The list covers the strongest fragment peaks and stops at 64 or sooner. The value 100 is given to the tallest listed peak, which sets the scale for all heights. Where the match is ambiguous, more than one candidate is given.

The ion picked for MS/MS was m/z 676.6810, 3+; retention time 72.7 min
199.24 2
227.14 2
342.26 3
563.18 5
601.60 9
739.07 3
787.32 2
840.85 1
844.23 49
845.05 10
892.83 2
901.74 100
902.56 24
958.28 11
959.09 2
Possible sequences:
* ILDPISSYVGDLDNHELK | 0.60
* none of these | 0.40
Precursor neutral mass: 2027.021 Da
Fragment ions: a2 at 199.24, b2 at 227.14, b3 at 342.26, y15(3+) at 563.18, y16(3+) at 601.60, y13(2+) at 739.07, y15(2+) at 844.23, y16(2+) at 901.74, y17(2+) at 958.28

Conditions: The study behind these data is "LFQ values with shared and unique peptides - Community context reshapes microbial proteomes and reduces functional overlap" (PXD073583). Sample conditions: medium: YCFA medium. Digestion enzyme: trypsin. Fragmentation was carried out by CID. Low-resolution MS/MS; allow 0.5 m/z on fragment masses.